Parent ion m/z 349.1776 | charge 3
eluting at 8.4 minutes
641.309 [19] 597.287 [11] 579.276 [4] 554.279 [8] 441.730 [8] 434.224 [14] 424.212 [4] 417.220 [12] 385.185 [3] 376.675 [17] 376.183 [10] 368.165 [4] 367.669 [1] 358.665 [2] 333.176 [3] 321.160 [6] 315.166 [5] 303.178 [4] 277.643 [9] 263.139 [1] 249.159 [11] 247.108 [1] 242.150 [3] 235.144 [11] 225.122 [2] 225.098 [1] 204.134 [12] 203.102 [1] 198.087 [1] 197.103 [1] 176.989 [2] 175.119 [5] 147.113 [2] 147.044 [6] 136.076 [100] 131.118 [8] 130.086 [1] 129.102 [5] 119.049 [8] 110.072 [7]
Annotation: Imm-H (110.07), Imm-Y (136.08), y1 (175.12), int(SH-CO) (197.10), int(SH) (225.10), int(LQ) (242.15), a2 (249.16), y4 2+ (277.64), y2 (303.18), y5 2+ (321.16), y6-H2O 2+ (376.18), y6-NH3 2+ (376.68), y6 2+ (385.19), y3 (417.22), y7 2+ (441.73), y4 (554.28), y5 (641.31)
Matches:
1. YLQSHNQR - secure
Formula: C44H68N16O14
Mass error: +0.8 ppm
Explained intensity: 68%
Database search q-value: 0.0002

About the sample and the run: Peptides were generated by digestion with trypsin. Run on Q Exactive HF, fragmented with HCD.